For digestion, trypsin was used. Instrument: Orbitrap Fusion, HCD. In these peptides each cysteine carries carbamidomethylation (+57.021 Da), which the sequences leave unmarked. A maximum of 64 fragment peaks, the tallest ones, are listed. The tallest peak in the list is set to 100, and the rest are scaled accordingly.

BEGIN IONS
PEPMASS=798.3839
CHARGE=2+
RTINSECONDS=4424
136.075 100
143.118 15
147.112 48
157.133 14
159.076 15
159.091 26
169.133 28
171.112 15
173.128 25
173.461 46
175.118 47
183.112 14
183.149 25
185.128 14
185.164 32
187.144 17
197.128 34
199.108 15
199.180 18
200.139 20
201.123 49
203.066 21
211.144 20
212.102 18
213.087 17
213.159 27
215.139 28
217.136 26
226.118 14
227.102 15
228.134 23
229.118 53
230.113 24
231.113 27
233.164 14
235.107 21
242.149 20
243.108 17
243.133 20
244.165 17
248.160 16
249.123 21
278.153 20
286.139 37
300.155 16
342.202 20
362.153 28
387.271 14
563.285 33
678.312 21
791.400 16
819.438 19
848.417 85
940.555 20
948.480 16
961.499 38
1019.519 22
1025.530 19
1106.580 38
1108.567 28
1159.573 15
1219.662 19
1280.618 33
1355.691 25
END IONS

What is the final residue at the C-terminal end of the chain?
Lysine, symbol K.

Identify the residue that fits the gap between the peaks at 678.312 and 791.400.
The interval measures 113.088 and matches leucine or isoleucine (L/I), residue mass 113.084.

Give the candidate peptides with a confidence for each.
1. SDIGDFLGIDGEVMK, probability 0.99

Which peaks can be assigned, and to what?
ion	m/z
y1	147.112
b2	203.066
y2	278.153
DIG internal	286.139
y5	563.285
y6	678.312
y7	791.400
y8	848.417
y9	961.499
y10	1108.567
y12	1280.618

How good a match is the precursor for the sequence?
Error in ppm: -1.0 (calculated m/z 798.3847).